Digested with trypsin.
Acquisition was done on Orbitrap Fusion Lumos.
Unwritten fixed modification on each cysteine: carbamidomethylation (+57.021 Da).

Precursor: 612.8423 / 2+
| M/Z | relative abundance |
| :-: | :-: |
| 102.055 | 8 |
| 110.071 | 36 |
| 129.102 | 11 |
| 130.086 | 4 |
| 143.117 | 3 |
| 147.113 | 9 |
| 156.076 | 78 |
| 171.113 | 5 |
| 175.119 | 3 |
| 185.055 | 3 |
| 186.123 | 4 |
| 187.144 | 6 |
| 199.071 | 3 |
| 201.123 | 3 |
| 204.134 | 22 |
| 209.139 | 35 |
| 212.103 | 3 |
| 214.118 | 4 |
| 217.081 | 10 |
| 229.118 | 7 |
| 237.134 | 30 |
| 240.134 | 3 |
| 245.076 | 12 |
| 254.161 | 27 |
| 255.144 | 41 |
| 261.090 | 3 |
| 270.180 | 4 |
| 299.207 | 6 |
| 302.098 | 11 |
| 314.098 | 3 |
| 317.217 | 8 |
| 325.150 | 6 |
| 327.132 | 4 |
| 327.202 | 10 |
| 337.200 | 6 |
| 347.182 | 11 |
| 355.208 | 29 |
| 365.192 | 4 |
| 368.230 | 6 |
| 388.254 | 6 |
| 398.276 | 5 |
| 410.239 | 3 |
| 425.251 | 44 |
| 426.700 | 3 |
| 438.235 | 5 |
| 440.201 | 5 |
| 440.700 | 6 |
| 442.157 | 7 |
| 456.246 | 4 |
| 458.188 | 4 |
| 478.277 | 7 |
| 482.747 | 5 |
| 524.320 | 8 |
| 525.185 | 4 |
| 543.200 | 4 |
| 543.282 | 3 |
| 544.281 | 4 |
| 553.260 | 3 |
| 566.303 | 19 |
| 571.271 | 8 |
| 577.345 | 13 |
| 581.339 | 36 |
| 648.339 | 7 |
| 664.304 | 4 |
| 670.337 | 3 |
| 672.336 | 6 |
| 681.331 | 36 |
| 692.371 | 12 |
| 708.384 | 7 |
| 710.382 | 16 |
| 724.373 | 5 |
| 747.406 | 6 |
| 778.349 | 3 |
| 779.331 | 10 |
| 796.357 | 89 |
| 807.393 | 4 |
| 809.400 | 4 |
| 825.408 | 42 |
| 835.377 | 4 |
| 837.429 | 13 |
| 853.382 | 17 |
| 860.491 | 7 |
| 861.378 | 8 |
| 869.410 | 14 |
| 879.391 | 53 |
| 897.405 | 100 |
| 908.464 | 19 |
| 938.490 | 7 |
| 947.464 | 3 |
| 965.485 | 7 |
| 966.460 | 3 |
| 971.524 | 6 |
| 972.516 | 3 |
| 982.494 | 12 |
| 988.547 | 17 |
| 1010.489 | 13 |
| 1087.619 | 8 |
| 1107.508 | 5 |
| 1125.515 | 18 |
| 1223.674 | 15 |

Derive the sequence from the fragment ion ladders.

With m/z 612.8423 and charge 2+, the precursor has a neutral mass of 1223.670 Da.

y series, C-terminal residue first, counted from water plus a proton (19.018):
y1 147.113: +128.095 = K
y2 204.134: +57.021 = G
y3 317.217: +113.083 = L/I
y4 388.254: +71.037 = A
y6 648.339: +260.085 = a gap (could be E + M, in either order)
y7 747.406: +99.067 = V
y8 860.491: +113.085 = L/I
y9 988.547: +128.056 = Q
y10 1087.619: +99.072 = V
How far from the last y ion to MH+? 137.06 = H

b ladder (N-terminus first), start = proton (1.007):
b2 237.134: +236.127 = a gap (could be H + V, in either order)
b3 365.192: +128.058 = Q
b4 478.277: +113.085 = L/I
b5 577.345: +99.068 = V
b6 708.384: +131.039 = M
b7 837.429: +129.045 = E
b8 908.464: +71.035 = A
Subtract the last b ion from the whole peptide (MH+, less water): 298.20 = a gap that this step does not resolve

The peptide assignment is HVQLVMEAIGK, for which the calculated mass is 1223.670 Da. These steps cannot tell L from I.

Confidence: 99%
Peaks accounted for: 102.06 -> imm E, 110.07 -> imm H, 129.10 -> y_1-H2O, 130.09 -> y_1-NH3, 147.11 -> y_1, 186.12 -> y_2-H2O, 204.13 -> y_2, 209.14 -> a_2, 237.13 -> b_2, 299.21 -> y_3-H2O, 317.22 -> y_3, 337.20 -> a_3, 347.18 -> b_3-H2O, 365.19 -> b_3, 388.25 -> y_4, 478.28 -> b_4, 577.35 -> b_5, 648.34 -> y_6, 708.38 -> b_6, 747.41 -> y_7, 837.43 -> b_7, 860.49 -> y_8, 908.46 -> b_8, 971.52 -> y_9-NH3, 988.55 -> y_9, 1087.62 -> y_10